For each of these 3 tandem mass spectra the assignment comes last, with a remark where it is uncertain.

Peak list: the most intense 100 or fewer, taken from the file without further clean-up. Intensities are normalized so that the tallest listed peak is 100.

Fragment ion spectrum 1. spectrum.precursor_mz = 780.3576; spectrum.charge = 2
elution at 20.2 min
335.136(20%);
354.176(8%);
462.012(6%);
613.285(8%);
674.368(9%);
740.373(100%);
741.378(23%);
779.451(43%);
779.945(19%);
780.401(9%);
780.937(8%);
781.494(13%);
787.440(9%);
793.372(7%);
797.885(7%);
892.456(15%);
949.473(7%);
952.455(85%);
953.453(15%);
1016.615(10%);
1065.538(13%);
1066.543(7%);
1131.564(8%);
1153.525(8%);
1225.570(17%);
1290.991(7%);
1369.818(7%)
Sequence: NGYC(cam)LPDPFFSSR 90%
PTMs: carbamidomethylation on C4; Chemical formula: C70H98N18O21S; Calculated monoisotopic mass: 1558.6875 Da; Bond coverage: 4 of 12; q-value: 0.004; Order not shown by the fragments: N1-Y3, P6-D7, P8-R13
Matched peaks: 335.136 = b3, 613.285 = y10^2, 740.373 = y6, 741.378 = y6 13C, 952.455 = y8, 953.453 = y8 13C, 1065.538 = y9, 1066.543 = y9 13C, 1225.570 = y10

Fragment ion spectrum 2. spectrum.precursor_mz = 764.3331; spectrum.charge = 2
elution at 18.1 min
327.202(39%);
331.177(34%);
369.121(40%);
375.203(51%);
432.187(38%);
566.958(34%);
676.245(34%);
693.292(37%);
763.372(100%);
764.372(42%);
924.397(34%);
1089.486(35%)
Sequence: AASADSTTEGTPTDGF 60%
Matched peaks: 924.397 = y9, 1089.486 = b12

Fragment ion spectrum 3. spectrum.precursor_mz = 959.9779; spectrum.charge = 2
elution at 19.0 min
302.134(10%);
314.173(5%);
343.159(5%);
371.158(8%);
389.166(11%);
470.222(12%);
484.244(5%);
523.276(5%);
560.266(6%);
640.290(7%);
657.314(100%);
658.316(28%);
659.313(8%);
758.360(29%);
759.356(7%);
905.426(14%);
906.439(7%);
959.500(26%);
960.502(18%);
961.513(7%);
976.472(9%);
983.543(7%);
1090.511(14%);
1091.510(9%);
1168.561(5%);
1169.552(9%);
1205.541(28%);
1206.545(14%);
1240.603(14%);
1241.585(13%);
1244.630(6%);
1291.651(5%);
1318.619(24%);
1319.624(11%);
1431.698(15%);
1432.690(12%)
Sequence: SVSDVLLDNAFTPPC(cam)QR 99%
PTMs: carbamidomethylation on C15; Chemical formula: C82H131N23O28S; Calculated monoisotopic mass: 1917.9255 Da; Bond coverage: 10 of 16; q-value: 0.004; Order not shown by the fragments: S1-D4, P14-R17
Matched peaks: 302.134 = internal VSD, 343.159 = internal LDN, 371.158 = b4-H2O, 389.166 = b4, 470.222 = b5-H2O, 560.266 = y4, 640.290 = y5-NH3, 657.314 = y5, 658.316 = y5 13C, 659.313 = y5 13C2, 758.360 = y6, 905.426 = y7, 976.472 = y8, 1090.511 = y9, 1091.510 = y9 13C, 1205.541 = y10, 1206.545 = y10 13C, 1244.630 = b12-H2O, 1318.619 = y11, 1319.624 = y11 13C, 1431.698 = y12, 1432.690 = y12 13C

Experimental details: The sample was obtained from Mus musculus. Cleaved with trypsin. Instrument: Q Exactive; fragmentation: HCD.